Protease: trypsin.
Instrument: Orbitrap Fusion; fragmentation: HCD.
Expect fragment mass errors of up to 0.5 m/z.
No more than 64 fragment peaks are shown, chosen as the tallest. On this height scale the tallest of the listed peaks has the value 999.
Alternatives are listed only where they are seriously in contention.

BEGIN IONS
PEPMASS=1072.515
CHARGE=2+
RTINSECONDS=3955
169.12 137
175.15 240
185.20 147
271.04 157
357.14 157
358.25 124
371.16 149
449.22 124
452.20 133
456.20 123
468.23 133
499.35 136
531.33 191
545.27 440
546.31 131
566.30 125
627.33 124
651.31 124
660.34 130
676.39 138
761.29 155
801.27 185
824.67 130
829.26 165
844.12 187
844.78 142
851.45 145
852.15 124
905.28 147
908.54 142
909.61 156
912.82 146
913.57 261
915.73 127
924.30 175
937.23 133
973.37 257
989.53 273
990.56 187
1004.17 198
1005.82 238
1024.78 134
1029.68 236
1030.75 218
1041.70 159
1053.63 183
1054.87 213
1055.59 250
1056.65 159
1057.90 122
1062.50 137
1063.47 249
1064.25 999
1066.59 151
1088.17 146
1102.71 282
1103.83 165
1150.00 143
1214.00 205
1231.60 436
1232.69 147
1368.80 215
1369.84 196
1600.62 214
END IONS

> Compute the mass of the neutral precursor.
By the relation M = (m/z − 1.00728) × 2, M is 2143.015 Da.

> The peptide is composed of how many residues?
Residue count: 19.

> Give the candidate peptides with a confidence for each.
EALETMTHEITVEDGLAER
How sure: 99%

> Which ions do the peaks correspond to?
175.15 = y1, 357.14 = y3-H2O, 545.27 = y5, 546.31 = y5 isotope, 660.34 = y6, 851.45 = y15++, 913.57 = b8, 989.53 = y9, 990.56 = y9 isotope, 1063.47 = p-H2O++, 1102.71 = y10, 1103.83 = y10 isotope, 1231.60 = y11, 1232.69 = y11 isotope, 1368.80 = y12, 1369.84 = y12 isotope, 1600.62 = y14

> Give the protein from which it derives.
Quinolinate synthase (nadA, A0AAX3W8X3), residues 306 to 324.

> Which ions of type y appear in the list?
y1, y5, y6, y9, y10, y11, y12, y14 and y15.

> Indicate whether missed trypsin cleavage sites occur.
No, none.